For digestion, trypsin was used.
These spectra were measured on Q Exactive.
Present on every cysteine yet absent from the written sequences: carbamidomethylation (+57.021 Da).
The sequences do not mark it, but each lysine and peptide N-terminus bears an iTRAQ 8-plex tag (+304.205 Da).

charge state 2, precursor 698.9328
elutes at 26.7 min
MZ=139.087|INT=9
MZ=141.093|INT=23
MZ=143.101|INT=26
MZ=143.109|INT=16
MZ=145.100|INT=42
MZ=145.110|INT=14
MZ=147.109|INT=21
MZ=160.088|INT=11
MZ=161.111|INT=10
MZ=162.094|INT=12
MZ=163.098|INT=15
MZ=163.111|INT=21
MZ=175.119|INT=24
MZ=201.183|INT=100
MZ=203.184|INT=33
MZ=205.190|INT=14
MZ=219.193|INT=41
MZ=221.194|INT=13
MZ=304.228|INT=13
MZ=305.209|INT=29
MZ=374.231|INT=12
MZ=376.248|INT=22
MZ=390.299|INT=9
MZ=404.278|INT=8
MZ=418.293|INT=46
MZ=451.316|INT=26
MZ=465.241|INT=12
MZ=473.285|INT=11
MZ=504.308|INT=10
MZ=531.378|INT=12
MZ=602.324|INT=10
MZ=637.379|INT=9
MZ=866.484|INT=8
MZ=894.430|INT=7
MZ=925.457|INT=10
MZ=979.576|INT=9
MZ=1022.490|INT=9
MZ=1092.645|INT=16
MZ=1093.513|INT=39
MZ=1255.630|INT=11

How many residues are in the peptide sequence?
7 amino acid residues.

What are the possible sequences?
#1 IITQGEK (0.90)

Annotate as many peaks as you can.
- intact tag, 305.21
- a1, 390.30
- b1, 418.29
- y1, 451.32
- b2, 531.38
- y3, 637.38
- y5, 866.48
- y6, 979.58
Likely interfering peptide: AQYEEIANR, 2+, precursor 699.37. Ions: y1 175.12, b2 504.31, y5 602.32, y7 894.43, b5 925.46, y8 1022.49